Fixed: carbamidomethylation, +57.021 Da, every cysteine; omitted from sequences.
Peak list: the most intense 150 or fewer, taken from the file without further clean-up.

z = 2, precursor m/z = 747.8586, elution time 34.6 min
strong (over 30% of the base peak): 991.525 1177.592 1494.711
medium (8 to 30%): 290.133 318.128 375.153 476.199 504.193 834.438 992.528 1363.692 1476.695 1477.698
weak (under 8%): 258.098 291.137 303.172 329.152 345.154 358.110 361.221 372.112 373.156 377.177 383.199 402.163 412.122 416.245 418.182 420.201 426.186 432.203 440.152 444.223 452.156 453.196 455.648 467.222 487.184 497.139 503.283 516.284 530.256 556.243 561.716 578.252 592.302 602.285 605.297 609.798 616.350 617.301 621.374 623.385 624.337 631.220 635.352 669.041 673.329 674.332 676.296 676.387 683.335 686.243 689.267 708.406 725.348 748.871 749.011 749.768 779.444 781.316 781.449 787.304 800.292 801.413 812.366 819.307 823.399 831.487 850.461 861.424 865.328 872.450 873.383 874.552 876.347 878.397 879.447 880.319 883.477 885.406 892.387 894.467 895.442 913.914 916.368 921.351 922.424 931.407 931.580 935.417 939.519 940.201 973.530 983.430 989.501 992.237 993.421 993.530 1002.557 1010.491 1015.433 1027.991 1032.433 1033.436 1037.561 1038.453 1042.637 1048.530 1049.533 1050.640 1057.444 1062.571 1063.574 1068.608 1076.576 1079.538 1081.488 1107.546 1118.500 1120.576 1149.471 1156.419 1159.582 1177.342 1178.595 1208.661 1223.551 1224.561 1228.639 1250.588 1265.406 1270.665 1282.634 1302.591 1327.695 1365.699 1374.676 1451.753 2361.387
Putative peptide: MWGEPDASLFSVR
Assignment confidence: 0.99
Formula: C67H99N17O20S; Calculated mass: 1493.6973 Da; Mass error: +3.6 ppm; Share of listed intensity explained: 58%; Backbone bonds with an ion: 8 of 12; Measured neutral mass: 1493.703 Da; Order not fixed by the main ion series: M1-W2, L9-F10, S11-R13
Identified fragments:
y9	991.525
parent	1494.711
y11	1177.592
b4	504.193
a2	290.133
y9 iso1	992.528
a4	476.199
b2	318.128
b3	375.153
y6	708.406
y7	779.444
y8	894.467
y10	1120.576
y11 iso1	1178.595
b7	787.304
y5	621.374
y12-H2O^2+	673.329
y3	361.221
y9 iso2	993.530
y11-H2O	1159.582
a2 iso1	291.137
b12-H2O	1302.591

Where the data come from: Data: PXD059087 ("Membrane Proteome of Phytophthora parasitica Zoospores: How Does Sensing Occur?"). Sample: Phytophthora nicotianae. Conditions of this sample: material: zoospore flagella membrane fraction; time: zoospore stage; medium: V8 liquid medium, then 2% water agar for 7 days, zoospores released in water; extract: membrane-enriched (Mem-PER), SDS-PAGE gel band in-gel tryptic digest. enzyme=trypsin. Instrument of acquisition: timsTOF Pro.